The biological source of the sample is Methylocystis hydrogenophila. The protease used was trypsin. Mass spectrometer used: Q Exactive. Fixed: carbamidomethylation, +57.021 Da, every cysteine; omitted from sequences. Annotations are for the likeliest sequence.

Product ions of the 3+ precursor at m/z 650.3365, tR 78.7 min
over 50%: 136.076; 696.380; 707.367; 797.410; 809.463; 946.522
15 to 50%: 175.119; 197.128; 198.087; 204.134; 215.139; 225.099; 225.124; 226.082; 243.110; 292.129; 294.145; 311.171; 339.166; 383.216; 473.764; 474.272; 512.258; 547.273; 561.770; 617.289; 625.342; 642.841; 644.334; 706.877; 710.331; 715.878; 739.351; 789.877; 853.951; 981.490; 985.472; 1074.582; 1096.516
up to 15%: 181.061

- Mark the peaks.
  175.119: y1 +R
383.216: y3 +AH
512.258: y4 +E
625.342: y5 +L
696.380: y6 +A
809.463: y7 +L
946.522: y8 +H
473.764: y8(2+)
1074.582: y9 +Q
715.878: y12(2+) +QEV
797.410: y13(2+) +Y
853.951: y14(2+) +I
243.110: b2 +QN
642.841: y11-H2O(2+)
706.877: y12-H2O(2+)
707.367: y12-NH3(2+)
225.099: b2-H2O
226.082: b2-NH3
339.166: b3-NH3
985.472: b8-H2O
561.770: b9-H2O(2+)
644.334: precursor-H2O(3+)
292.129: int. YQ
136.076: immonium Y

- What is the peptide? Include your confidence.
  1. QNIYQEVQHLALEAHR - 0.99